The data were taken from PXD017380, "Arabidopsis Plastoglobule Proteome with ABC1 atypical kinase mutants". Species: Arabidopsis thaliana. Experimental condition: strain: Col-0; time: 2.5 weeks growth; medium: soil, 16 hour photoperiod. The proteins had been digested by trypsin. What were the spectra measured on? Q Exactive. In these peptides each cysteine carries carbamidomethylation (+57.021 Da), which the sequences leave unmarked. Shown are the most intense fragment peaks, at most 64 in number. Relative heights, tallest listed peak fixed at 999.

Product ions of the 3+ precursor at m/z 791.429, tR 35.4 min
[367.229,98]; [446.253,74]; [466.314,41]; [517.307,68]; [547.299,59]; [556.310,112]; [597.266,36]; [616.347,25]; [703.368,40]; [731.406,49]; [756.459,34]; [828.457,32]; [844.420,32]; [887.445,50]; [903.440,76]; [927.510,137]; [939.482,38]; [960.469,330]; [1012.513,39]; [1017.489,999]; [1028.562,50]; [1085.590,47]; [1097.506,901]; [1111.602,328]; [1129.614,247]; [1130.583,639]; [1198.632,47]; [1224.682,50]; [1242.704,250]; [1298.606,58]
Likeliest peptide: LAELSEKGVTTIIGGGDS[Formyl]VAAVEK
Probability: 0.40
Other candidates: none
Ion assignments:
y4	446.253
y5	517.307
b11-H2O^2	556.310
y7	731.406
b8	828.457
y9	903.440
b9	927.510
y10	960.469
y11	1017.489
b10	1028.562
y22-H2O^2	1085.590
b11-H2O	1111.602
b11	1129.614
y12	1130.583
b12-H2O	1224.682
b12	1242.704